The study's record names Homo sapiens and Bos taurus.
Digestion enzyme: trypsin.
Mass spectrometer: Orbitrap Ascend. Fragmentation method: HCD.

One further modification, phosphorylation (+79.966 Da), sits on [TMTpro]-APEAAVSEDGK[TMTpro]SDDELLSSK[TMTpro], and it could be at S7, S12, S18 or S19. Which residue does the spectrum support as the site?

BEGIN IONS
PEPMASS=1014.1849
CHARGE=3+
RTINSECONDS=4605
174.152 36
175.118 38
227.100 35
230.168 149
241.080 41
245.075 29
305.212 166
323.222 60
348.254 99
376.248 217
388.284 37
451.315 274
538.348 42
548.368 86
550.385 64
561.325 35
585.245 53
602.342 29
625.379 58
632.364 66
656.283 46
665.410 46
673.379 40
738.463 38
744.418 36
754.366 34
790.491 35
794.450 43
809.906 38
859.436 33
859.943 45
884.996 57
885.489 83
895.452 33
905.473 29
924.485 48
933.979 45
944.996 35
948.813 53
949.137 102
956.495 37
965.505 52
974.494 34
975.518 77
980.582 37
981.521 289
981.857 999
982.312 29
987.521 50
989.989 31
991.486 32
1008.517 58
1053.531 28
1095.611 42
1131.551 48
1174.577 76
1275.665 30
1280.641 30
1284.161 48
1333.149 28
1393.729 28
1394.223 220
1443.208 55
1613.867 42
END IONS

The peptide is [TMTpro]-APEAAVSEDGK[TMTpro]S[Phospho]DDELLSSK[TMTpro], with the modification on S12. Modification at S12 explains y(11)^2+ at 933.979, y(12)^2+ at 991.486 and b(9) at 1174.577; modification at S7 does not. y(3) at 625.379, y(4) at 738.463 and y(7) at 1095.611 can be matched with the modification on S12, but not with it on S18. The signal assigned to y(2) at 538.348, y(3) at 625.379 and y(7) at 1095.611 is compatible with S12 and not with S19.

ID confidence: 99%
Annotation:
451.32	y(1)
538.35	y(2)
625.38	y(3)
738.46	y(4)
980.58	y(6)
1095.61	y(7)
905.47	y(10)^2+
933.98	y(11)^2+
991.49	y(12)^2+
1333.15	y(19)^2+
376.25	b(1)
602.34	b(3)
673.38	b(4)
744.42	b(5)
1174.58	b(9)
885.00	y(11)-H3PO4^2+
1284.16	y(19)-H3PO4^2+
924.49	b(13)-H3PO4^2+
348.25	a(1)
981.52	prec-H3PO4^3+
1008.52	prec-NH3^3+
305.21	whole tag